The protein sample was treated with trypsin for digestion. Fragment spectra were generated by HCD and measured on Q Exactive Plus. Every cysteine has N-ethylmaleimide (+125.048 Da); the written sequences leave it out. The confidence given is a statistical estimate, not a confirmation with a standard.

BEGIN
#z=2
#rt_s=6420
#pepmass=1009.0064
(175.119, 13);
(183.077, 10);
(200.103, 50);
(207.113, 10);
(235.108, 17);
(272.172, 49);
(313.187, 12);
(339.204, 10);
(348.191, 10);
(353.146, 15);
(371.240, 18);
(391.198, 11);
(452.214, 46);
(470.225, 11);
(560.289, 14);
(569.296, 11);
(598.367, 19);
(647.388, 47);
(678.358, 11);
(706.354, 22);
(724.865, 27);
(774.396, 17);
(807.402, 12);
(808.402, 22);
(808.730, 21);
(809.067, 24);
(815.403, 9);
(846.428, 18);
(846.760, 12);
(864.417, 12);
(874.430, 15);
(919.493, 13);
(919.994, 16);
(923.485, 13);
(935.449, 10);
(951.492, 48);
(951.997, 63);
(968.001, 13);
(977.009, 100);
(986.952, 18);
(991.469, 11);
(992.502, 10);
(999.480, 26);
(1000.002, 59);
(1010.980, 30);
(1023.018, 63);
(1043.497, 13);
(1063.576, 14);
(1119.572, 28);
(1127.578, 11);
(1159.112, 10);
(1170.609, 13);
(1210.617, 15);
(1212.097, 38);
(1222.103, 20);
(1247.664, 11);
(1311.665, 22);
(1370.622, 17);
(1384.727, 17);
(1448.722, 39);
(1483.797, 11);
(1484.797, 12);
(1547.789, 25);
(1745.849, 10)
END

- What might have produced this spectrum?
  1) DGPTVVHTM[Oxidation]SLTDYIVPR | secure

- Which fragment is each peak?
  175.12 is y(1) +R; 272.17 is y(2) +P; 371.24 is y(3) +V; 647.39 is y(5) +YI; 1063.58 is y(9); 1210.62 is y(10) +M[Oxidation]; 1311.67 is y(11) +T; 1448.72 is y(12) +H; 724.87 is y(12)^2; 1547.79 is y(13) +V; 774.40 is y(13)^2; 951.49 is y(17)^2; 470.23 is b(5); 569.30 is b(6) +V; 706.35 is b(7) +H; 807.40 is b(8) +T; 1370.62 is b(13); 1745.85 is b(16) +YIV; 846.43 is y(7)-NH3; 1247.66 is y(11)-CH4SO; 1384.73 is y(12)-CH4SO; 1483.80 is y(13)-CH4SO; 919.49 is y(17)-CH4SO^2; 353.15 is b(4)-H2O; 452.21 is b(5)-H2O; 864.42 is b(16)-H2O^2; 678.36 is a(7); 977.01 is p-CH4SO^2; 1000.00 is p-H2O^2; 919.99 is y(17)-CH4SO^2+i; 952.00 is y(17)^2+i; 1484.80 is y(13)-CH4SO+i